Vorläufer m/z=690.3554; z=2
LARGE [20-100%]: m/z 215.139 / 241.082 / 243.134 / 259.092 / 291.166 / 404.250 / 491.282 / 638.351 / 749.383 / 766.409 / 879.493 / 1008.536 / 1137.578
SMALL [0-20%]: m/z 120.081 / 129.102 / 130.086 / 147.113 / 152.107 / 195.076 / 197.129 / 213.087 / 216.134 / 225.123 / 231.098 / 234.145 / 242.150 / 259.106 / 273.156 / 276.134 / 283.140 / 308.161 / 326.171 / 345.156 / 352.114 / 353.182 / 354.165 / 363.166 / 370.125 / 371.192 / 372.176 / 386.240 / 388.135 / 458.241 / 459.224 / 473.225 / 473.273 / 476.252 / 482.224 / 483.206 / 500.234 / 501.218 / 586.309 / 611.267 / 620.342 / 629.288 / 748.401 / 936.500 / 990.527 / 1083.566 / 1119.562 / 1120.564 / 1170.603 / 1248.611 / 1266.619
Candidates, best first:
1. LEEELQFSLGSK (confidence 99%)
Modified residues: none
Mass error: -1.3 ppm
Neutral mass: 1378.696 Da
What each peak is: 215.139 a2; 243.134 b2; 638.351 y6; 491.282 y5; 879.493 y8; 1137.578 y10; 766.409 y7; 291.166 y3; 259.092 EE internal; 404.250 y4; 1008.536 y9; 749.383 y7-NH3; 241.082 EE-H2O internal; 372.176 b3; 242.150 LQ internal; 234.145 y2; 231.098 EE-CO internal; 388.135 EEE internal; 1266.619 y11; 501.218 b4; 370.125 EEE-H2O internal; 147.113 y1; 354.165 b3-H2O; 1120.564 y10-H2O isotope; 748.401 y7-H2O; 371.192 ELQ internal; 1119.562 y10-H2O; 353.182 ELQ-H2O internal; 129.102 y1-H2O; 276.134 QF internal; 500.234 EELQ internal; 483.206 b4-H2O; 120.081 imm F; 345.156 QFS-H2O internal; 130.086 y1-NH3; 225.123 b2-H2O; 273.156 y3-H2O; 990.527 y9-H2O; 473.273 y5-H2O; 363.166 QFS internal; 1248.611 y11-H2O; 476.252 LQFS internal; 620.342 y6-H2O; 473.225 a4; 386.240 y4-H2O; 216.134 y2-H2O

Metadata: Proteolysis was carried out with trypsin. Spectra were acquired on Q Exactive.